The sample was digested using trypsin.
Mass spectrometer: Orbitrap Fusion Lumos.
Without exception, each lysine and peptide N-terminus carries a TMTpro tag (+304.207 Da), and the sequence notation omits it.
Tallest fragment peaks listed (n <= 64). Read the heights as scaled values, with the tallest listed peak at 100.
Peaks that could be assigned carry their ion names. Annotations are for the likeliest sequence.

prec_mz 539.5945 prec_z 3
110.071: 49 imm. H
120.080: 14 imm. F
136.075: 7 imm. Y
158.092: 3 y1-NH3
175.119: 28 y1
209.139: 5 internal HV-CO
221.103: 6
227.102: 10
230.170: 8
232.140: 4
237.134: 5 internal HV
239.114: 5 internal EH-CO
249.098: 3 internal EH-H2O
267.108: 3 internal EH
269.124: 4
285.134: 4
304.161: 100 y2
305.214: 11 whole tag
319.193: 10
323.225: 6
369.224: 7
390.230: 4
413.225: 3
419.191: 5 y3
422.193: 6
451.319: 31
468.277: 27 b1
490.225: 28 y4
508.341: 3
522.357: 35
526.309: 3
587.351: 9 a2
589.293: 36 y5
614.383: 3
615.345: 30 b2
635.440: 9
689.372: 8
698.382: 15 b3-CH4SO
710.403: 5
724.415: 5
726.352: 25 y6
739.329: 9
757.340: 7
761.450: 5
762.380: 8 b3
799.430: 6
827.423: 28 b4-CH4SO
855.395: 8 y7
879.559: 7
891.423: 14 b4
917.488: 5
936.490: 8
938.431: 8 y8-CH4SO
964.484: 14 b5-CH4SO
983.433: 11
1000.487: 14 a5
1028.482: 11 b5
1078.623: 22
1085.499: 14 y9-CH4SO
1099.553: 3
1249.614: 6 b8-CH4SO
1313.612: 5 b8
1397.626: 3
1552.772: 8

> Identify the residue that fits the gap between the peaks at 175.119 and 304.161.
The spacing of 129.042 matches glutamate (E), whose residue mass is 129.043.

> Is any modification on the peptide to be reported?
Yes, it is modified: oxidation on M3.

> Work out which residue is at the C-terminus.
R, that is, arginine.

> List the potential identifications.
YFM(+15.99)EHVADER
Probability correct: 0.99

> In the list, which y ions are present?
y1, y2, y3, y4, y5, y6 and y7.